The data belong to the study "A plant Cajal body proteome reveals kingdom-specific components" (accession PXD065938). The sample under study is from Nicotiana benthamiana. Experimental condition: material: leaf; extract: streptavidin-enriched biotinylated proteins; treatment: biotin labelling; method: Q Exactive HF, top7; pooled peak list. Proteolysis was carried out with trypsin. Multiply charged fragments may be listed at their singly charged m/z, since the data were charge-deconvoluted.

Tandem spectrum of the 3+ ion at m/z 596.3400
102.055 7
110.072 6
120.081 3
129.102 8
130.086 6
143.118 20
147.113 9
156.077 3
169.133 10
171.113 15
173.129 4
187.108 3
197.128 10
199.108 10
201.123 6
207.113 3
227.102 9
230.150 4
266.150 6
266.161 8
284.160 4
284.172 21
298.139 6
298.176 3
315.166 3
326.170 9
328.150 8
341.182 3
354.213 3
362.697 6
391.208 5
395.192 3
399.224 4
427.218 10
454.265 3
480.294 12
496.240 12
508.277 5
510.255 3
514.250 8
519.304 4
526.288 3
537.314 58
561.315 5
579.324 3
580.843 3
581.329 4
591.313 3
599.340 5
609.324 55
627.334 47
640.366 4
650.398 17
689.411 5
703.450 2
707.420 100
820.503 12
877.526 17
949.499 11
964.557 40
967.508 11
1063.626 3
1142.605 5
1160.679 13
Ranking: {"TPEVSIPVSGIGIGPVHK": "very strong, 99%"}
Mods: none
Calculated monoisotopic mass: 1785.9989 Da
Mass error: -0.4 ppm
Backbone bonds with an ion: 15 of 17
Residues the ladder does not order: T1-P2, P15-V16
Explained peaks:
102.055 7 imm. E
110.072 6 imm. H
120.081 3 unassigned
129.102 8 y_1-H2O
130.086 6 y_1-NH3
143.118 20 unassigned
147.113 9 y_1
156.077 3 unassigned
169.133 10 internal PV-CO
171.113 15 a_2
173.129 4 internal SI-CO
187.108 3 internal VS
197.128 10 internal PV
199.108 10 b_2
201.123 6 internal SI
207.113 3 unassigned
227.102 9 internal PE
230.150 4 unassigned
266.150 6 internal PVS-H2O
266.161 8 y_2-H2O
284.160 4 internal PVS
284.172 21 y_2
298.139 6 unassigned
298.176 3 internal SIP
315.166 3 internal SGIG
326.170 9 internal PEV
328.150 8 b_3
341.182 3 internal PVSG
354.213 3 y_7++
362.697 6 unassigned
391.208 5 internal GPVH
395.192 3 unassigned
399.224 4 a_4
427.218 10 b_4
454.265 3 internal PVSGI
480.294 12 y_4
496.240 12 b_5-H2O
508.277 5 unassigned
510.255 3 unassigned
514.250 8 b_5
519.304 4 unassigned
526.288 3 internal PEVSI
537.314 58 y_5
561.315 5 unassigned
579.324 3 unassigned
580.843 3 y_12++
581.329 4 unassigned
591.313 3 unassigned
599.340 5 a_6
609.324 55 b_6-H2O
627.334 47 b_6
640.366 4 unassigned
650.398 17 y_6
689.411 5 unassigned
703.450 2 unassigned
707.420 100 y_7
820.503 12 y_8
877.526 17 y_9
949.499 11 b_10-H2O
964.557 40 y_10
967.508 11 b_10
1063.626 3 y_11
1142.605 5 unassigned
1160.679 13 y_12